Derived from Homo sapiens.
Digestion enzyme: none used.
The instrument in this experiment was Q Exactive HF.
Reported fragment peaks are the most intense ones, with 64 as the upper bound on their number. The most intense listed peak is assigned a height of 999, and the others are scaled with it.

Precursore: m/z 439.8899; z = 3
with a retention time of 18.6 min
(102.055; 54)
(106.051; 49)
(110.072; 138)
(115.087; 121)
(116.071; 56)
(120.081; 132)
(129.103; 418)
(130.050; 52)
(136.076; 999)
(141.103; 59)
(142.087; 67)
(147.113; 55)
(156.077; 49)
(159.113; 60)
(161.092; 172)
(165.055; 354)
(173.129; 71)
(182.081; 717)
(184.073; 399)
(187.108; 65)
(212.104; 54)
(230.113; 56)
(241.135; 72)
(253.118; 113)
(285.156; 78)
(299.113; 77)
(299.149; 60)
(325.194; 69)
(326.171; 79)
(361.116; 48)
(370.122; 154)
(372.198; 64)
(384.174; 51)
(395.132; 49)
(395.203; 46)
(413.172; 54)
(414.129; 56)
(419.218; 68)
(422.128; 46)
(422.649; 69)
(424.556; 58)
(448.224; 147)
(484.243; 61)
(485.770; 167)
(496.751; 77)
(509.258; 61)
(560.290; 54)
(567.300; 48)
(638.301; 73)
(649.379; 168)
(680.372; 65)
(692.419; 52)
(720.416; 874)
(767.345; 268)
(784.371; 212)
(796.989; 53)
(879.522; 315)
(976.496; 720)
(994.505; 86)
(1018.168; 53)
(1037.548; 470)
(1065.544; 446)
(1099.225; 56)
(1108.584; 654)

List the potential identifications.
SQRHEEKVAAY
ID confidence: very high
Also possible: none in contention

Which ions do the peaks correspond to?
ion	m/z
y1	182.081
y2	253.118
b3	372.198
b4	509.258
b5	638.301
b6	767.345
b6^2	384.174
b7^2	448.224
b8	994.505
b9	1065.544
b8-H2O	976.496
a9	1037.548
immonium E	102.055
immonium H	110.072
immonium Y	136.076

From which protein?
Myosin-9 (MYH9, P35579), residues 1398 to 1408.

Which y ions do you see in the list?
y1 and y2.

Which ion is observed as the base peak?
For m/z 136.076, the assignment is immonium Y: the immonium ion of tyrosine.

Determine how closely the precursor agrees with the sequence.
Since the calculated m/z is 439.8897, the error works out to +0.4 ppm.